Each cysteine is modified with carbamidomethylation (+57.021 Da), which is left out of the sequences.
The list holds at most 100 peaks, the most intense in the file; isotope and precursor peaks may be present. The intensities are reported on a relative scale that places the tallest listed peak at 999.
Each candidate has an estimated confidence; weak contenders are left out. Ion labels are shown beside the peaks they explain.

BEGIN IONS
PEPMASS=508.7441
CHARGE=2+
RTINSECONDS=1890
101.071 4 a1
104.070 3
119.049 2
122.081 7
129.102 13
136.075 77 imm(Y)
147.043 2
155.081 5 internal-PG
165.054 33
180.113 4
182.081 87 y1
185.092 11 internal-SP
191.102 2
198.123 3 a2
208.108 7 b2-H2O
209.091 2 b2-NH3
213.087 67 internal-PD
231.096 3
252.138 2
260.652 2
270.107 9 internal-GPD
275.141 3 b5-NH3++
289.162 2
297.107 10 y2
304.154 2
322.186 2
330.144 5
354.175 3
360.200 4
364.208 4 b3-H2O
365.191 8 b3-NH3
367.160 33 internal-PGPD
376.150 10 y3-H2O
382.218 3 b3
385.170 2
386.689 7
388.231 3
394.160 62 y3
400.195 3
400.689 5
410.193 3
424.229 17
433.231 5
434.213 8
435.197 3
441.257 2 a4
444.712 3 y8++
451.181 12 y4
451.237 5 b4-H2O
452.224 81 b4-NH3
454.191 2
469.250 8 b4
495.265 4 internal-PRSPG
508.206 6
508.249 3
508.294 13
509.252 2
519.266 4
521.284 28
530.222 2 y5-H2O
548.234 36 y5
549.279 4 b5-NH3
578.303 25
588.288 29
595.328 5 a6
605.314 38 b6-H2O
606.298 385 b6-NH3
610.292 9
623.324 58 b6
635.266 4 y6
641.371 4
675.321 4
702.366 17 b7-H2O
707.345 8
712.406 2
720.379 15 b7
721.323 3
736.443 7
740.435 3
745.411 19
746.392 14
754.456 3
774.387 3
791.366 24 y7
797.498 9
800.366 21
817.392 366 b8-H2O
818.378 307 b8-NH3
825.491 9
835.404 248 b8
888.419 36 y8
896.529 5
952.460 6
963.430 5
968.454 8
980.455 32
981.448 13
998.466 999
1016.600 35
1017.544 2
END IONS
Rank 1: QPRSPGPDY (very strong)
Modified residues: none; Monoisotopic mass: 1015.4723 Da; Share of listed intensity explained: 58%; Bonds covered: 8 of 8; Measured neutral mass: 1015.474 Da; Order not shown by the fragments: none

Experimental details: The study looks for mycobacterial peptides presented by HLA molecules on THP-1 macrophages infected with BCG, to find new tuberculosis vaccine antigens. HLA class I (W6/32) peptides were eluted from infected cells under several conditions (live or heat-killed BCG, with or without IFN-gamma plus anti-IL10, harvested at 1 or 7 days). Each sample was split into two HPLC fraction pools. Sample details: organism: Homo sapiens infected with Mycobacterium bovis BCG; strain: THP-1; material: macrophage-like cells (PMA-differentiated); treatment: infection with BCG-GFP; extract: HLA class I-bound peptides (W6/32 immunoprecipitation); fraction: pooled odd HPLC fractions. A protease was not used on the sample before the peptides were measured. The mass spectrometer was Orbitrap Fusion Lumos.